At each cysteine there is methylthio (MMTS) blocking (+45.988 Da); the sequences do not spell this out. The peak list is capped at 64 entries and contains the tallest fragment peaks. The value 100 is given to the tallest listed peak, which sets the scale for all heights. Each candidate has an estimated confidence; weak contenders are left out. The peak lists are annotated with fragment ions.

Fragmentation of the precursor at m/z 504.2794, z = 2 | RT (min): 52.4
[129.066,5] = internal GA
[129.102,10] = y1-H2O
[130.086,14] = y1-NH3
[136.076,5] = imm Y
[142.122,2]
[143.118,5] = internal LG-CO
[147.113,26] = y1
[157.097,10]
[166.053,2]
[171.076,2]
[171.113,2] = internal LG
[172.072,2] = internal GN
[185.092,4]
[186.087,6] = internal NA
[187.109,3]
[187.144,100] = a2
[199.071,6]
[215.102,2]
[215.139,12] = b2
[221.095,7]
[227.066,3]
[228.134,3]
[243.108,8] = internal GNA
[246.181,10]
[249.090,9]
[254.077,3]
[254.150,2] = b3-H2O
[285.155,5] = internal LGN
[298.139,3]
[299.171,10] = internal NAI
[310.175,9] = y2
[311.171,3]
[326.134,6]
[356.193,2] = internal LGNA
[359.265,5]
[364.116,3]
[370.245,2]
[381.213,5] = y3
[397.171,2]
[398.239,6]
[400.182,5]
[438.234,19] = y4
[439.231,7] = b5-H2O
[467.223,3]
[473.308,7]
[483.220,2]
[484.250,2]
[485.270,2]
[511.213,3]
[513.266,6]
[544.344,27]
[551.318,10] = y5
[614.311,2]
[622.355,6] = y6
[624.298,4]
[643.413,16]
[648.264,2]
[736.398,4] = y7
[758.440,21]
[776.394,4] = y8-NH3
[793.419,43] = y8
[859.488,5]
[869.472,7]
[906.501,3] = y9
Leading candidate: TLGNAIGAYK
Estimated confidence: 0.99
Runners-up: none in contention
Mods: none; Elemental formula: C45H74N12O14; Theoretical neutral mass: 1006.5447 Da; Precursor mass error: -0.5 ppm; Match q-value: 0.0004; Species: Marchantia polymorpha; Order not fixed by the main ion series: none

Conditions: Organism(s): Marchantia polymorpha. The digesting enzyme was trypsin. The spectra come from Orbitrap Exploris 480, and fragmentation was by HCD.